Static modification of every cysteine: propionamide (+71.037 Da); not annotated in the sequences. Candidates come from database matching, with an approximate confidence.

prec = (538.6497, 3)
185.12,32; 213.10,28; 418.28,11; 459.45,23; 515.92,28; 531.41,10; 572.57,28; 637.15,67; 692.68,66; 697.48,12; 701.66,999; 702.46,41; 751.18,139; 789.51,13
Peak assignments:
ion	m/z
y4	418.28
y5	531.41
y7	789.51
y8(2+)	459.45
y9(2+)	515.92
y10(2+)	572.57
y11(2+)	637.15
y12(2+)	701.66
y13(2+)	751.18
b2	213.10
b6	697.48
y12-H2O(2+)	692.68
a2	185.12
Candidates:
#1 LVEEIIKEELSALK | 99%
Formula: C73H128N16O24; Calculated mass: 1612.9287 Da; Residues the ladder does not order: S11-K14

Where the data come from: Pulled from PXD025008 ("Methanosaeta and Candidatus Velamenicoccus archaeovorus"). Experimental condition: run type: fraction series; organism: Methanosaeta and Candidatus Velamenicoccus archaeovorus (enrichment culture); material: cells; medium: methanogenic medium with limonene as carbon source; extract: 10 000 S pellet (10kS cells); fraction: gel slice 04. Proteolysis: trypsin. Measured on LTQ Orbitrap Velos (CID). Fragment tolerance: 0.5 m/z.